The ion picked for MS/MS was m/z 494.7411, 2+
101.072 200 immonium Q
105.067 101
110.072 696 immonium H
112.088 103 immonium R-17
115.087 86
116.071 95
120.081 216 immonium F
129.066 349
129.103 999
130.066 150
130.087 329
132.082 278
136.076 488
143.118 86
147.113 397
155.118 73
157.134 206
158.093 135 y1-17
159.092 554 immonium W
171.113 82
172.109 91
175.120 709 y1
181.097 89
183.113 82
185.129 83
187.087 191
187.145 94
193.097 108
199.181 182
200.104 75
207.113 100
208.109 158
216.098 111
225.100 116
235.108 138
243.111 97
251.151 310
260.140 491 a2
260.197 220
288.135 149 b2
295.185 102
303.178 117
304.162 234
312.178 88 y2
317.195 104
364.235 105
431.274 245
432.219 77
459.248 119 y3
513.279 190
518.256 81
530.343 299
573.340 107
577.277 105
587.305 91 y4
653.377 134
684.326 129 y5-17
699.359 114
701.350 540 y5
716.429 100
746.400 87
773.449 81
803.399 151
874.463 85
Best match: TWNQFHR 98%
Calculated monoisotopic mass: 987.4675 Da
Error: +0.2 ppm
Intensity explained: 33%
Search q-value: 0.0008
Source protein: NADP-dependent alcohol dehydrogenase C (NCU04823, V5IN22)
Observed mass: 987.468 Da
Order not fixed by the main ion series: T1-W2

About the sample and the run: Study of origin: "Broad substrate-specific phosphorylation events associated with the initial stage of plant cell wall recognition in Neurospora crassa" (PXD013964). The sample was prepared from Neurospora crassa. Conditions of this sample: strain: FGSC 2489; genotype: wild type; medium: Vogel's salts, pre-grown on 2% sucrose; treatment: cellobiose; dose: 0.5%; time: 2 minute. Digest: trypsin. The spectra were recorded on Q Exactive.